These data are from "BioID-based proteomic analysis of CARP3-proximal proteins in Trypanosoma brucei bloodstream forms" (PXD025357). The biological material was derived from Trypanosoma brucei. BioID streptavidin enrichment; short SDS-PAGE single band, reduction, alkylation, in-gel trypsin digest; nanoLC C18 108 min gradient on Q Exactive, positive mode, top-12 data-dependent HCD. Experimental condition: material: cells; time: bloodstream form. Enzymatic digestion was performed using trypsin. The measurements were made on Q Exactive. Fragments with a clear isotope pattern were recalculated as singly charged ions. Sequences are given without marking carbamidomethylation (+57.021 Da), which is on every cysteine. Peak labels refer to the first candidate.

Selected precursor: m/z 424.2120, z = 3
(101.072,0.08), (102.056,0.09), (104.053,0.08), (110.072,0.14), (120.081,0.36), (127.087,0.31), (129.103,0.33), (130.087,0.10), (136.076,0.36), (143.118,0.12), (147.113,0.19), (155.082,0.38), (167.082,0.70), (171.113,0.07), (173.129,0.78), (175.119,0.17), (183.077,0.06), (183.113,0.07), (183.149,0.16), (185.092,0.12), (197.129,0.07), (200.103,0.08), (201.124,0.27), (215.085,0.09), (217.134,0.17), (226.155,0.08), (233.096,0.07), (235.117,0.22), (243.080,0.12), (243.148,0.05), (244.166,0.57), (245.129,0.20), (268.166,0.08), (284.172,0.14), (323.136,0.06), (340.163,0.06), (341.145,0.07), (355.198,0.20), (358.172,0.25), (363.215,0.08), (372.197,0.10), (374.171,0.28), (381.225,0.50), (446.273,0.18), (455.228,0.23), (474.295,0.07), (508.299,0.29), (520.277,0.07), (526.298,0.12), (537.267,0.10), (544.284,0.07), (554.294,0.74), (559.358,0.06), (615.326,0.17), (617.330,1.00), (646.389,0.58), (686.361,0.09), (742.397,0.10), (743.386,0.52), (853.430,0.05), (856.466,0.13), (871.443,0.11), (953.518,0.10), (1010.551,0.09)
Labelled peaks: y1 +K 147.113, y2 +H 284.172, y3 +P 381.225, y4 +Y 544.284, y5 +A 615.326, y6 +A 686.361, y7 +G 743.386, y7++ 372.197, y8 +L 856.466, y9 +P 953.518, y10 +G 1010.551, y1-H2O 129.103, y1-NH3 130.087, y3-H2O 363.215, b2-H2O 243.080, a1 102.056, a2 233.096, internal GAA 200.103, internal GPL 268.166, imm. M 104.053, imm. H 110.072, imm. Y 136.076
Best candidate: EMGPLGAAYPHK
Confidence: 99%
Could also be: n/a
PTMs: none
Monoisotopic mass: 1269.6176 Da
Matched intensity: 27%
Bond coverage: 10 of 11
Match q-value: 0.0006
Protein match: Lysine--tRNA ligase (Tb08.29O9.340, Q580G3)
Taxon: Trypanosoma brucei
Neutral mass: 1269.614 Da